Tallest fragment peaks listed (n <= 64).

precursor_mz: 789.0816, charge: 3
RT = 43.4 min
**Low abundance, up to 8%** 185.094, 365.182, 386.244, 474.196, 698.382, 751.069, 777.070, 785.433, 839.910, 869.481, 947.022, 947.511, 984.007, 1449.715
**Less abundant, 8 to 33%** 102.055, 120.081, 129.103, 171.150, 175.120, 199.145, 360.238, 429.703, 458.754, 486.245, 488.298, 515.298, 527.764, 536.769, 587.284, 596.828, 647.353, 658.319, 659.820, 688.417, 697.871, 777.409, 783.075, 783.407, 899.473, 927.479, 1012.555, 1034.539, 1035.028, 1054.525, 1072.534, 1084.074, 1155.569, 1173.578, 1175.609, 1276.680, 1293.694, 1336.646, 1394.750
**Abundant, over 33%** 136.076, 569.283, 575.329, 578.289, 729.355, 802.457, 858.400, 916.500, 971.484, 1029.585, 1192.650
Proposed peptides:
  DRSDLAAELTTYLNNLSQGKR, probability 99%
Modifications: none
Monoisotopic mass: 2364.2034 Da
Intensity explained: 82%
Protein: Mechanosensitive ion channel family protein (DVU_1544, Q72BU0)
Protein positions: 164-184
Residues whose order the peaks leave open: D1-D4, G19-K20
Labelled peaks:
858.400	b_8
916.500	y_8
136.076	immonium Y
1029.585	y_9
575.329	y_5
578.289	b_11-H2O^2
971.484	b_9
802.457	y_7
1192.650	y_10
729.355	b_7
1173.578	b_11
1155.569	b_11-H2O
527.764	b_10-H2O^2
783.407	precursor-NH3^3
658.319	b_6
899.473	y_8-NH3
1293.694	y_11
429.703	b_8^2
688.417	y_6
1336.646	b_12
486.245	b_9^2
1072.534	b_10
536.769	b_10^2
175.120	y_1
1394.750	y_12
515.298	y_9^2
659.820	b_12-H2O^2
1012.555	y_9-NH3
458.754	y_8^2
1054.525	b_10-H2O
596.828	y_10^2
647.353	y_11^2
360.238	y_3
102.055	immonium E
697.871	y_12^2
488.298	y_4
587.284	b_5
783.075	precursor-H2O^3
1276.680	y_11-NH3
365.182	b_7^2
474.196	b_4
785.433	y_7-NH3

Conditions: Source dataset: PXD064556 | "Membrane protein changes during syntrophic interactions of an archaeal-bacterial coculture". Species in the dataset: Nitratidesulfovibrio vulgaris str. Hildenborough and Methanococcus maripaludis S2. Experimental condition: material: whole cells; medium: CCMA medium, anaerobic, 37 °C; time: stationary phase. Digestion protease: trypsin. Recorded with HCD fragmentation (instrument: Orbitrap Exploris 480).